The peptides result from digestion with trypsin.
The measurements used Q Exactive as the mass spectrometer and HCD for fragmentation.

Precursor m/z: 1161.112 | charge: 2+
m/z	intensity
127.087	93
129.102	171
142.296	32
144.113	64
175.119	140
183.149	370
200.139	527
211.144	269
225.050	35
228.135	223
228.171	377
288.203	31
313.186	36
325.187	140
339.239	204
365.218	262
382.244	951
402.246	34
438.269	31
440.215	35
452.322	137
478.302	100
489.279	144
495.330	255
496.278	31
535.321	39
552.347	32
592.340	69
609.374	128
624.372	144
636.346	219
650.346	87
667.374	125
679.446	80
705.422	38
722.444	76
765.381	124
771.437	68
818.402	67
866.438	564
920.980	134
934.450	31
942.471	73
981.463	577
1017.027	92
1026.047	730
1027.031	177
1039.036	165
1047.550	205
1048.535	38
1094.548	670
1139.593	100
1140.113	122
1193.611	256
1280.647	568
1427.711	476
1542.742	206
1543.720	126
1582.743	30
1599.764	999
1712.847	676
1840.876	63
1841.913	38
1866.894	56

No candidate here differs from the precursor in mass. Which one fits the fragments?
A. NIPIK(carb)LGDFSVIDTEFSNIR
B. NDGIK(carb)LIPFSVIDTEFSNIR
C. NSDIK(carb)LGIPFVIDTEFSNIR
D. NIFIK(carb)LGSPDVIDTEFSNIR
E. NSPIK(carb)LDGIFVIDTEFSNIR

A; NIPIK(carb)LGDFSVIDTEFSNIR. Matched ions (b and y): 21 for A, 12 for B, 10 for C, 12 for D and 10 for E.

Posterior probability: 90%
What each peak is: y1 at 175.119; int. IP-CO at 183.149; a2 at 200.139; int. IP at 211.144; b2 at 228.135; y2 at 288.203; b3 at 325.187; int. PIK(carb) at 382.244; y3 at 402.246; b4 at 438.269; y4 at 489.279; int. IPIK(carb) at 495.330; int. PIK(carb)LG at 552.347; b5-NH3 at 592.340; b5 at 609.374; y5 at 636.346; int. PIK(carb)LGD at 667.374; b6-NH3 at 705.422; y6 at 765.381; y7 at 866.438; y16²⁺ at 942.471; y8 at 981.463; y18-NH3²⁺ at 1039.036; y18²⁺ at 1047.550; y9 at 1094.548; y10 at 1193.611; y11 at 1280.647; y12 at 1427.711; y13 at 1542.742; y14-NH3 at 1582.743; y14 at 1599.764; y15 at 1712.847